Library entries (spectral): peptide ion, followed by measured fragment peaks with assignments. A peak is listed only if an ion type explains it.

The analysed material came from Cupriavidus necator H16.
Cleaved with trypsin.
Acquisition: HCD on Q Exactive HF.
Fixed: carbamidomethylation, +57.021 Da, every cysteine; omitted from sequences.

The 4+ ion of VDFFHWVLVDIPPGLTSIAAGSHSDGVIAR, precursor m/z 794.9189
268.165: 3 "internal-PGL" / 328.186: 6 "internal-LVD" / 365.218: 3 "internal-IPPG"
369.213: 3 "internal-PGLT" / 427.727: 5 "y8 2+" / 515.330: 15 "y5"
522.769: 4 "b8 2+" / 535.275: 3 "y11 2+" / 570.304: 14 "y18 3+"
570.791: 3 "y12 2+" / 571.293: 3 "y12 2+ isotope" / 602.655: 100 "y19 3+"
618.305: 3 "a5" / 629.816: 5 "b10 2+" / 646.298: 10 "b5"
670.849: 3 "y14 2+" / 717.392: 11 "y7" / 721.372: 6 "y15 2+"
804.382: 4 "a6" / 806.426: 7 "y17 2+" / 832.377: 21 "b6"
845.948: 3 "y18-H2O 2+" / 854.447: 5 "y8" / 854.952: 41 "y18 2+"
894.475: 4 "y19-H2O 2+" / 903.478: 98 "y19 2+" / 931.446: 34 "b7"
941.480: 4 "y9" / 998.500: 12 "y10" / 1044.530: 31 "b8"
1069.537: 12 "y11" / 1140.576: 15 "y12" / 1143.597: 12 "b9"
1253.658: 4 "y13" / 1258.625: 57 "b10" / 1340.692: 6 "y14"
1343.712: 4 "a11" / 1371.709: 16 "b11" / 1441.738: 4 "y15"
Confidence: near certain